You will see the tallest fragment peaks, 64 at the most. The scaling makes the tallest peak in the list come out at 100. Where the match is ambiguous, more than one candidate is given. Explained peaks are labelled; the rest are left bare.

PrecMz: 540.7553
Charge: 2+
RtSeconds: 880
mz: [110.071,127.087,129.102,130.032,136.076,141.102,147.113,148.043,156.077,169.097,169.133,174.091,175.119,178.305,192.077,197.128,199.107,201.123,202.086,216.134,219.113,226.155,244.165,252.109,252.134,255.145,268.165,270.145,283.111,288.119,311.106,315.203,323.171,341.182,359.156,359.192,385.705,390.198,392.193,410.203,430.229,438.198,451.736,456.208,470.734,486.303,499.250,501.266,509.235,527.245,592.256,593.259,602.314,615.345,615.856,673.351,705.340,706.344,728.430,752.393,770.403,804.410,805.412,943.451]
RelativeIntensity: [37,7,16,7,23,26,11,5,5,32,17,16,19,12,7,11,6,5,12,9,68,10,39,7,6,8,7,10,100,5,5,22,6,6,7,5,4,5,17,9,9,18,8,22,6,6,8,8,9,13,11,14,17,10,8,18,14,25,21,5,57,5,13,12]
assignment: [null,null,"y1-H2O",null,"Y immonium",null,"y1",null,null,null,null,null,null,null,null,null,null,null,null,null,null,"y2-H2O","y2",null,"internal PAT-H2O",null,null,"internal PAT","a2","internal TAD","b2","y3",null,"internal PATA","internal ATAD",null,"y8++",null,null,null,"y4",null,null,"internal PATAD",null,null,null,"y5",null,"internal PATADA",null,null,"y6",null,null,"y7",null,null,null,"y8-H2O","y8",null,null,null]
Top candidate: M(ox)YPATADAPK
Probability: 99%
Not ruled out: none
Chemical formula: C47H73N11O16S
Monoisotopic mass: 1079.4957 Da
Intensity explained: 43%
Bonds covered: 8 of 9
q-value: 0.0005
Peptide ends: one end was not made by the enzyme
Order not fixed by the main ion series: M1-Y2

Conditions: Organism of origin: Scylla paramamosain. The digestion used trypsin. Spectra from Orbitrap Fusion Lumos, fragmentation method HCD.